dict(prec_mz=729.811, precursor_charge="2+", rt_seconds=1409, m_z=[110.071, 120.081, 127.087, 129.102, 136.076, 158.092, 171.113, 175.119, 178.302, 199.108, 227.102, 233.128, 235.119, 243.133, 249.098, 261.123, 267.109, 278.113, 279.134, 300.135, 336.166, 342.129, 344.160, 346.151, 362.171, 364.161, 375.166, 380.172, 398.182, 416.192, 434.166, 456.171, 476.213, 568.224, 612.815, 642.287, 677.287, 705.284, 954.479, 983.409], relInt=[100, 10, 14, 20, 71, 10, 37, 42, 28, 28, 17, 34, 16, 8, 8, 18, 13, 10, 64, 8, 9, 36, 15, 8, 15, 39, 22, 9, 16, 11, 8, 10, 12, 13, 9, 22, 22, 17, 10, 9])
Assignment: TPYNPEDPEHPY
Confidence in the match: firm
Modifications: none | Elemental formula: C66H87N15O23 | Calculated monoisotopic mass: 1457.6099 Da | Bonds covered: 6 of 11 | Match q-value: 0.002 | From protein: Nidogen (O3P69_001683, A0AAW0V3S5) | Position in protein: 758-769 | Taxon: Scylla paramamosain | Peptide ends: one end was not made by the enzyme | Residues the ladder does not order: T1-P2, P5-D7, P8-E9, P11-Y12
Matched peaks:
y2: 279.134
y3: 416.192
y5: 642.287
y8: 983.409
b2: 199.108
b3: 362.171
b4: 476.213
y2-H2O: 261.123
y3-H2O: 398.182
b3-H2O: 344.160
a2: 171.113
int. PE: 227.102
int. HP: 235.119
int. EH-H2O: 249.098
int. EH: 267.109
int. YN: 278.113
int. PED: 342.129
int. PEH-H2O: 346.151
int. PEH: 364.161
int. PYN: 375.166
int. NPED: 456.171
int. PEDPE: 568.224
int. PEDPEH: 705.284
imm(H): 110.071
imm(Y): 136.076

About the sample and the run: Sample from Scylla paramamosain. Protein cleavage by trypsin. Note that the data were acquired on Orbitrap Fusion Lumos with HCD fragmentation.